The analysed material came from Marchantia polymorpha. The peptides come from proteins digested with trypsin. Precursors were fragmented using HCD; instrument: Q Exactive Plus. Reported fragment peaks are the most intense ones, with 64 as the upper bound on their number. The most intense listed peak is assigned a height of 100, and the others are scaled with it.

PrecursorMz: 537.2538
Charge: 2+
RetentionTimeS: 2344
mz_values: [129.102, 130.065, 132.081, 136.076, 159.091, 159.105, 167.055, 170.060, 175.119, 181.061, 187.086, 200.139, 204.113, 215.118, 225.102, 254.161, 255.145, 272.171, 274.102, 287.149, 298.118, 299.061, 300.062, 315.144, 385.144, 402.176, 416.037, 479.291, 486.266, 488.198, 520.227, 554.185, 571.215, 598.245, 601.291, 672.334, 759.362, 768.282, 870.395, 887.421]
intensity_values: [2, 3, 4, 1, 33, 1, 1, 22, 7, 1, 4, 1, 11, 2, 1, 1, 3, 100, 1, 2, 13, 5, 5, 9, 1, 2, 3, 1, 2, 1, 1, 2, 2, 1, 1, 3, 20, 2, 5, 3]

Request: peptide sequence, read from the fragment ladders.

The precursor sits at m/z 537.2538 with charge 2+, so the neutral mass is 1072.493 Da.

y ions: C-terminus first, starting mass water plus a proton (19.018):
y1 175.119: +156.101 = R
y2 272.171: +97.052 = P
y4 486.266: +214.095 = maybe D + V; order not shown
y5 601.291: +115.025 = D
y6 672.334: +71.043 = A
y7 759.362: +87.028 = S
y8 887.421: +128.059 = Q
Remaining mass between the last y ion and MH+: 186.08 = W

b series, reading in from the N-terminus, initial value a proton (1.007):
b2 315.144: +314.137 = maybe Q + W; order not shown
b3 402.176: +87.032 = S

Combined: WQSAD[214.095]PR. These steps give only the mass of each gap.

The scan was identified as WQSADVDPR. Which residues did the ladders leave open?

214.095 = VD (calculated 214.095)
The whole peptide comes to 1072.494 Da, against 1072.493 measured.

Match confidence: near certain, 99%
Interpreted peaks: [(159.091, "imm W"), (175.119, "y1"), (254.161, "y2-H2O"), (255.145, "y2-NH3"), (272.171, "y2"), (274.102, "SAD internal"), (287.149, "a2"), (298.118, "b2-NH3"), (315.144, "b2"), (402.176, "b3"), (486.266, "y4"), (571.215, "b5-NH3"), (601.291, "y5"), (672.334, "y6"), (759.362, "y7"), (870.395, "y8-NH3"), (887.421, "y8")]